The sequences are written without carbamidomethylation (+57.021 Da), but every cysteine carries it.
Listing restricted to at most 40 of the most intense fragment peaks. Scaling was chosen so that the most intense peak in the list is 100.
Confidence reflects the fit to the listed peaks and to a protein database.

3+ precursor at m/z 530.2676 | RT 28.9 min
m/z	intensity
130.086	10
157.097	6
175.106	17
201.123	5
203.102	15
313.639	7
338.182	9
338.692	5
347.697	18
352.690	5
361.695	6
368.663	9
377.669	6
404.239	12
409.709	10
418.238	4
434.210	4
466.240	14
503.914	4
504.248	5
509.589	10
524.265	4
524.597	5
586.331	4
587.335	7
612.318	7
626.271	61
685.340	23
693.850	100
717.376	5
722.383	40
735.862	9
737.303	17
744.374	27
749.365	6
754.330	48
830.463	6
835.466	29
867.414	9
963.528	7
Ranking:
  TTYRSLLQCQYR	very strong
Molecular formula: C68H109N21O21S | Calculated monoisotopic mass: 1587.7828 Da | Precursor mass error: -1.1 ppm | Explained intensity: 81% | Cleavages seen: 8 of 11 | Precursor neutral mass: 1587.781 Da | Residues the ladder does not order: R4-L6, Y11-R12
Fragment annotation: 175.106 is a(2), 201.123 is internal-SL, 203.102 is b(2), 313.639 is y(4)(2+), 338.182 is y(2), 352.690 is b(6)-H2O(2+), 361.695 is b(6)(2+), 377.669 is y(5)(2+), 418.238 is b(7)(2+), 434.210 is y(6)(2+), 466.240 is y(3), 524.265 is precursor-H2O(3+), 524.597 is precursor-NH3(3+), 612.318 is y(9)(2+), 626.271 is y(4), 685.340 is y(10)-NH3(2+), 693.850 is y(10)(2+), 722.383 is b(6), 735.862 is y(11)-NH3(2+), 737.303 is y(5)-NH3, 744.374 is y(11)(2+), 754.330 is y(5), 835.466 is b(7), 867.414 is y(6), 963.528 is b(8)

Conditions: Sample conditions: run type: standard. Peptide fragmentation: HCD. No biological sample was used; the peptides were synthesised.